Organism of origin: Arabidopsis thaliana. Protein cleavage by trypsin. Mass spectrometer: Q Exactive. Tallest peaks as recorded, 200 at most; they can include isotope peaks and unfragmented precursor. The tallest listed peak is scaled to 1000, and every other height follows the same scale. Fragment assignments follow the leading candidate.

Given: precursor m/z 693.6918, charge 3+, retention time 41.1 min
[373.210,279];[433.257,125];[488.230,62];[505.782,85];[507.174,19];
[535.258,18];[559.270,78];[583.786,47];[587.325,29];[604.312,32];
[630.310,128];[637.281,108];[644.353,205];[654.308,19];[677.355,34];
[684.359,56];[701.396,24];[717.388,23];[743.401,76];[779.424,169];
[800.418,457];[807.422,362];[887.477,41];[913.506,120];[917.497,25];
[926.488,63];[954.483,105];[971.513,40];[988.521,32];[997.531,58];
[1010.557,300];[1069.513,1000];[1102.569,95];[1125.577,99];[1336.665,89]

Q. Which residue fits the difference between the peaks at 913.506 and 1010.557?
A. Observed difference: 97.051. Matching residue: proline (P). Residue mass: 97.053.

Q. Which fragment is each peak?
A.
ion	m/z
y(3) +PEK	373.210
y(4) +D	488.230
y(5) +A	559.270
y(6) +A	630.310
y(7) +L	743.401
y(8) +G	800.418
y(9) +L	913.506
y(10) +P	1010.557
y(10)++	505.782
y(11) +D	1125.577
b(3) +RIY	433.257
b(5) +PG	587.325
b(6) +G	644.353
b(7) +Y	807.422
b(8) +F	954.483
b(9) +D	1069.513
b(9)++	535.258
b(10)++ +P	583.786
b(12) +LG	1336.665
a(7)	779.424
a(8)	926.488

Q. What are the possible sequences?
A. RIYPGGYFDPLGLAADPEK
Est. probability: 99%

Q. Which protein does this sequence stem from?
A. Chlorophyll a-b binding protein CP29.3, chloroplastic (LHCB4.3, Q9S7W1), residues 216 to 234 (shared; other genes: 1).

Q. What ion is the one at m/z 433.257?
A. The peak at m/z 433.257 is b(3): the first 3 residues (RIY), charge 1+.